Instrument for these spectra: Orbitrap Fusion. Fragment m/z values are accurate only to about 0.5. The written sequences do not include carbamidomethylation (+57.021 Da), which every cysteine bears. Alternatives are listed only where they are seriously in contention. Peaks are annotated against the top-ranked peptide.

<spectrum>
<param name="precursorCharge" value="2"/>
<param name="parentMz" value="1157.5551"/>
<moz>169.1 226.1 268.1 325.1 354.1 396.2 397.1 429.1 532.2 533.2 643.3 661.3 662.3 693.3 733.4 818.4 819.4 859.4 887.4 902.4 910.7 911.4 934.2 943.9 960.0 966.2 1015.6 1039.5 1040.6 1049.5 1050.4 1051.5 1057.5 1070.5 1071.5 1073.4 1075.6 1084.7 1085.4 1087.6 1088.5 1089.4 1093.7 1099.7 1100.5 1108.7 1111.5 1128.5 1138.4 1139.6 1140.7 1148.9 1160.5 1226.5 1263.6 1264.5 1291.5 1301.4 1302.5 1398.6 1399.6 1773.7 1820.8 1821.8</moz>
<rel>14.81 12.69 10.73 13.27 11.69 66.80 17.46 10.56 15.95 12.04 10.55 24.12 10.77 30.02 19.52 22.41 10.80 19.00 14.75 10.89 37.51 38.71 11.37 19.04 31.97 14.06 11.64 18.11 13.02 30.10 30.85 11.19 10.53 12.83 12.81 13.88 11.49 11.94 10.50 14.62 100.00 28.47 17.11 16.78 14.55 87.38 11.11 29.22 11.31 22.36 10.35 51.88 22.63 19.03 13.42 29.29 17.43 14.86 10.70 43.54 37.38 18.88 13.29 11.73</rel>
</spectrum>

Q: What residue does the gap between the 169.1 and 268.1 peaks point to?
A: Here the gap is 99.0, a match for valine (V) with its residue mass of 99.1.

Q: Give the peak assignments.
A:
169.1: b2
268.1: b3
396.2: y4 or b4
532.2: y5
643.3: y6-H2O
661.3: y6
662.3: y6 M+1
818.4: b8-H3PO4
819.4: b8-H3PO4 M+1
859.4: y8-H2O
902.4: y18-H2O^2
911.4: y18^2 or b19-H3PO4^2
1057.5: b11-H3PO4
1070.5: y11-H2O
1073.4: y21^2 or y22-H3PO4^2
1088.5: y11
1089.4: y11 M+1
1108.7: prec-H3PO4^2
1128.5: b12-H3PO4
1138.4: b11-NH3
1148.9: prec-H2O^2
1226.5: b12
1398.6: y15
1399.6: y15 M+1
1820.8: y19-H3PO4 or b19-H3PO4

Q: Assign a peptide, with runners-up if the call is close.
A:
  APVQPQQS[+79.9663]PAAAPGGTDEK[+8.0142]PSGK[+8.0142] (confidence 99%)

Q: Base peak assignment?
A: mz=1088.5; ion=y11; description=the last 11 residues (PGGTDEKPSGK), charge 1+

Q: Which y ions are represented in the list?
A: y5, y6, y11 and y15.